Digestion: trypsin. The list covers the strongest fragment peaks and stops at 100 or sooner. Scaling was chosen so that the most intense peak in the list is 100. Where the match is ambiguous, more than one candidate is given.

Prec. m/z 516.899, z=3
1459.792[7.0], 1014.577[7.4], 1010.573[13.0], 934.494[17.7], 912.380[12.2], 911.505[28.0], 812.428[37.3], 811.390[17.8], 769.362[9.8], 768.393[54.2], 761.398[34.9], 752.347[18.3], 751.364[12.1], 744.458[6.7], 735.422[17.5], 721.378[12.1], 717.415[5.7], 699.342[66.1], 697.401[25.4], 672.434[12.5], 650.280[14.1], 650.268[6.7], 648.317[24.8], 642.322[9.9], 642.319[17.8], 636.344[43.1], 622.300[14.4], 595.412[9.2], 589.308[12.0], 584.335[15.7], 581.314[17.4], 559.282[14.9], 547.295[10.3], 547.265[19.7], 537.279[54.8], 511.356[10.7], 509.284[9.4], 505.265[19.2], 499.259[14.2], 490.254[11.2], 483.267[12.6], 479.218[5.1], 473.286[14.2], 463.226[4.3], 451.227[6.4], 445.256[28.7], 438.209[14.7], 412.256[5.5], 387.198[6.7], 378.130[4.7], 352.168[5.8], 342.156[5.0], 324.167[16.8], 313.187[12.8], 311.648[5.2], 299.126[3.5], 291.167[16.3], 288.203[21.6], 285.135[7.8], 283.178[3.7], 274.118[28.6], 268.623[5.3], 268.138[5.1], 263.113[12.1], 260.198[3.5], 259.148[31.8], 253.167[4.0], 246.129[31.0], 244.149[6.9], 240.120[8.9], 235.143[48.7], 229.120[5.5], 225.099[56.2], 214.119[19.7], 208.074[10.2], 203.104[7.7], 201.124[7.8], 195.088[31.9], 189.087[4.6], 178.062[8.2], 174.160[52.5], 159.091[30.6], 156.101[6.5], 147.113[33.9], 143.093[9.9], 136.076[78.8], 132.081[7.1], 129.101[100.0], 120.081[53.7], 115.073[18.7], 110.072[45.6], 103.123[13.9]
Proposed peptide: GHFHGNFDFDLDK (confidence 0.90)
Mods: none; Molecular formula: C71H93N19O21; Backbone bonds with an ion: 9 of 12; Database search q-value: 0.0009; Order not fixed by the main ion series: G1-H2, D10-D12
Fragment assignments: 110.072 H immonium, 120.081 F immonium, 129.101 y1-H2O+, 147.113 y1+, 195.088 b2+, 268.623 b5++, 342.156 b3+, 479.218 b4+, 490.254 y4+, 650.280 b6+, 752.347 y6+, 912.380 b8+